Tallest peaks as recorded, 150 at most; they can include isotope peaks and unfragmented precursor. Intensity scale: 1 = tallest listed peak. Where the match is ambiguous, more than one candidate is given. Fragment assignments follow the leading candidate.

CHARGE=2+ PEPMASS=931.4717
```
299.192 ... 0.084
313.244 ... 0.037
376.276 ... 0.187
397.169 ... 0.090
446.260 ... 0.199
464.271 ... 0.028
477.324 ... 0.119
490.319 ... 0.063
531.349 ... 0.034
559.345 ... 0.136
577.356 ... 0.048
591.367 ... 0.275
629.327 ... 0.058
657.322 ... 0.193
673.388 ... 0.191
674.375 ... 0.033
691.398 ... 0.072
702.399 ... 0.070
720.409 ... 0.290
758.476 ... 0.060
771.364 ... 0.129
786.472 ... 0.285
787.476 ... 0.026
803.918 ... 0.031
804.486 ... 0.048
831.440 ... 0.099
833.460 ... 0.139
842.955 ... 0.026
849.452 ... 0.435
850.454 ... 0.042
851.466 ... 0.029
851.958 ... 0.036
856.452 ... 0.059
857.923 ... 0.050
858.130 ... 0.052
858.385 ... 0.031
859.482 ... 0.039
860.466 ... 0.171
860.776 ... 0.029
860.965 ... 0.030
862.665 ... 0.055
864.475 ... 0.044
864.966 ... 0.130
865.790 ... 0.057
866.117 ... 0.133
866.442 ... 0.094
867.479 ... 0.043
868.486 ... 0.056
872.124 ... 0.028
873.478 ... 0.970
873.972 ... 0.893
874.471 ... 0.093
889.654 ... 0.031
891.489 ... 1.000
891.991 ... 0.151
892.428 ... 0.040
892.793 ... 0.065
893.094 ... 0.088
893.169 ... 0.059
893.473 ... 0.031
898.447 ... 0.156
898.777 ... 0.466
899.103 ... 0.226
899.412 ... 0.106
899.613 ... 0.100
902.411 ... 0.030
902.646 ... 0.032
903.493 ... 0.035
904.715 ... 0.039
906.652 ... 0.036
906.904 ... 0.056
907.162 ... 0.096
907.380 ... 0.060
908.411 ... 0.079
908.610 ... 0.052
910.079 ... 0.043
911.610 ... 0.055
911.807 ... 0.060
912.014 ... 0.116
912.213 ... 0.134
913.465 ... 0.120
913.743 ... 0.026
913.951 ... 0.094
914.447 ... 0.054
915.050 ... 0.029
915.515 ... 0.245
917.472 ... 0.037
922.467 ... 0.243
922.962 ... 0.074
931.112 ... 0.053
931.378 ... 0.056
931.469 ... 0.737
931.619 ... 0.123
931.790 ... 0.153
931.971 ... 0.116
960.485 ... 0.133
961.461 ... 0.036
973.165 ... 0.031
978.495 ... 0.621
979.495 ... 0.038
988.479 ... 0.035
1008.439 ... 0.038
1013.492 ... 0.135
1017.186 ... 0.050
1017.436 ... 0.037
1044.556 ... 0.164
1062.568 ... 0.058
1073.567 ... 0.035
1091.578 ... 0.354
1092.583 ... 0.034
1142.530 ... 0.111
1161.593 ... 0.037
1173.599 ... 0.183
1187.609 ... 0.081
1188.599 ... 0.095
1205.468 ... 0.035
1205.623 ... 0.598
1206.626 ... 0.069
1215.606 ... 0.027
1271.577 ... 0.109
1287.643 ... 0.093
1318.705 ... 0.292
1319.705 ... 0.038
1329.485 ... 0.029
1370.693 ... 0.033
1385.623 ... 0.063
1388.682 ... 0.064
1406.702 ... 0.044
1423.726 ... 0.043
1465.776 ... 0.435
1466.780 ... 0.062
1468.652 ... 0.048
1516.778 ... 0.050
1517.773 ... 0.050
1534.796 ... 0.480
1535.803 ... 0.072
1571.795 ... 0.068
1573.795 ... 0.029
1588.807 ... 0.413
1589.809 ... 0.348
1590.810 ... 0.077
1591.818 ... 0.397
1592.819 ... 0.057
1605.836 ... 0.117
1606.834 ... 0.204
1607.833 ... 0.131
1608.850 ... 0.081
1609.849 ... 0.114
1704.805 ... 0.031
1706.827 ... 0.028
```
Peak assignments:
* 376.276 = y1
* 397.169 = b1
* 446.260 = b2-98
* 477.324 = y2
* 559.345 = b3-98
* 591.367 = y3
* 629.327 = a3
* 657.322 = b3
* 673.388 = b4-98
* 702.399 = y4-18
* 720.409 = y4
* 771.364 = b4
* 786.472 = b5-98
* 787.476 = b5-98 isotope
* 831.440 = y5-18
* 849.452 = y5
* 850.454 = y5 isotope
* 866.442 = b5-18
* 915.515 = b6-98
* 922.467 = precursor-18^2+
* 922.962 = precursor-18^2+ isotope
* 931.469 = precursor^2+
* 931.971 = precursor^2+ isotope
* 960.485 = y6-18
* 961.461 = y6-17
* 978.495 = y6
* 979.495 = y6 isotope
* 1013.492 = b6
* 1044.556 = b7-98
* 1073.567 = y7-18
* 1091.578 = y7
* 1092.583 = y7 isotope
* 1142.530 = b7
* 1173.599 = b8-98
* 1187.609 = y8-18
* 1188.599 = y8-17
* 1205.623 = y8
* 1206.626 = y8 isotope
* 1271.577 = b8
* 1287.643 = b9-98
* 1318.705 = y9
* 1319.705 = y9 isotope
* 1385.623 = b9
* 1388.682 = b10-98
* 1465.776 = y10
* 1466.780 = y10 isotope
* 1468.652 = b10-18
Putative IDs:
  (+229.16)-S(+79.97)FINIEEENTK(+229.16) | 99%
Modifications: a TMT 6/10/11-plex tag on the N-terminus, phosphorylation on S1 and a TMT 6/10/11-plex tag on K11 | Elemental formula: C73[13C]8H131N16[15N]2O29P | Calculated mass: 1860.9276 Da | Precursor error: +0.7 ppm | From protein: Zinc finger protein, putative (PF3D7_0519600, Q8I3R4) | Organism: Plasmodium falciparum | Neutral mass: 1860.929 Da

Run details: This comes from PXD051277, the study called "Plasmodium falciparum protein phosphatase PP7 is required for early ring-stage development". Source species: Plasmodium falciparum 3D7. Conditions of this sample: strain: 3D7 DiCre PP7-HA:loxP; material: schizonts (saponin-lysed parasite pellet); medium: RPMI 1640 with Albumax II in human erythrocytes; extract: SMOAC phosphopeptide enrichment, basic reversed-phase fractionation; tmt channels: vehicle (DMSO) vs rapamycin-induced PP7 disruption, 5 each; fraction: fraction 4. The protease used was trypsin. Spectra were acquired by CID fragmentation; the instrument was Orbitrap Eclipse.